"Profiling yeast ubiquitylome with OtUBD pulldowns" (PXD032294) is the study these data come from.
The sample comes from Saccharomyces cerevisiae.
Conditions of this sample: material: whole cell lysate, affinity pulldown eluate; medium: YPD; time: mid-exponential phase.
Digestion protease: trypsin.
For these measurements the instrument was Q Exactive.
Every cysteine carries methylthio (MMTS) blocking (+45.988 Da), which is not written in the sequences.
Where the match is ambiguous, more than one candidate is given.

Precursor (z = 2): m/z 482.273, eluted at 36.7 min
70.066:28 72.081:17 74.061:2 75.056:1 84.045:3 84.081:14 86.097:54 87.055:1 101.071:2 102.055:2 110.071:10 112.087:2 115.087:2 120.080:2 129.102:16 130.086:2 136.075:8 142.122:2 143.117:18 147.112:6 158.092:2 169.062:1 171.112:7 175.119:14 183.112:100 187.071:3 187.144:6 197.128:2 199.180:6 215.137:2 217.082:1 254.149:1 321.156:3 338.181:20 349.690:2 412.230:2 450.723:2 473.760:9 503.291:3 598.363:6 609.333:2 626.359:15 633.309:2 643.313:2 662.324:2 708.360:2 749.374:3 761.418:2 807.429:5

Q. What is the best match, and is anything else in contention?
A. RVLQEYR - high, 95%

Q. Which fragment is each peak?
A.
72.08	immonium V
84.05	immonium E-H2O
86.10	immonium L/I
101.07	immonium Q
102.06	immonium E
112.09	immonium R-NH3
136.08	immonium Y
158.09	y(1)-NH3
175.12	y(1)
321.16	y(2)-NH3
338.18	y(2)
473.76	precursor-NH3++
598.36	a(5)
609.33	b(5)-NH3
626.36	b(5)
708.36	y(5)
807.43	y(6)

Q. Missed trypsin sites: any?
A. 1, namely after R1.

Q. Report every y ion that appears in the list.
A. y1, y2, y5 and y6.

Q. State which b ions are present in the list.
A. b5.

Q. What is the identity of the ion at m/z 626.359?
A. The signal at m/z 626.359 corresponds to b(5), namely the first 5 residues (RVLQE), charge 1+.